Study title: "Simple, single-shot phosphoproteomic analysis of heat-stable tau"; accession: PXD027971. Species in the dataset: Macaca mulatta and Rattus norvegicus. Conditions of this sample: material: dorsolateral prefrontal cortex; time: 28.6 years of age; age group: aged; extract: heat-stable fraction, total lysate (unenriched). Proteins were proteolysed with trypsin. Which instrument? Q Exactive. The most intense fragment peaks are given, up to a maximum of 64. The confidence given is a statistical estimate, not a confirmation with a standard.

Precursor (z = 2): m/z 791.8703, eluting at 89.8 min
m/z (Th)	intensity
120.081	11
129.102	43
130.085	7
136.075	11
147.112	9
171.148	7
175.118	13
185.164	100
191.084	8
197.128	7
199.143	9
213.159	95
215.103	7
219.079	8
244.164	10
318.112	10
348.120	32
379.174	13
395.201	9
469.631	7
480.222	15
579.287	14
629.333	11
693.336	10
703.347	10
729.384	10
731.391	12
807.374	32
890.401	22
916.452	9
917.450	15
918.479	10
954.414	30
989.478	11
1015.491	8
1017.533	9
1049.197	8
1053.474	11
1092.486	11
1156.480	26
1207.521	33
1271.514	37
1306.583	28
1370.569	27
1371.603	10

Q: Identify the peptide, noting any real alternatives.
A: LVVDCVM(ox)NNVTCTR
Reliability: 99%

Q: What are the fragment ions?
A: 175.118 is y1, 379.174 is y3, 480.222 is y4, 579.287 is y5, 693.336 is y6, 807.374 is y7, 954.414 is y8, 1053.474 is y9, 1156.480 is y10, 1271.514 is y11, 1370.569 is y12, 213.159 is b2, 629.333 is b6, 890.401 is b8, 989.478 is y9-CH4SO, 1092.486 is y10-CH4SO, 1207.521 is y11-CH4SO, 1306.583 is y12-CH4SO, 185.164 is a2, 171.148 is int. VV-CO, 199.143 is int. VV, 215.103 is int. VD, 318.112 is int. VDC

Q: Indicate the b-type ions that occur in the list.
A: b2, b6 and b8.

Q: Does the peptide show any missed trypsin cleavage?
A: Missed sites: 0.

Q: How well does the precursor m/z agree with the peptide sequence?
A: Theory gives m/z 791.8729; the error is then -3.3 ppm.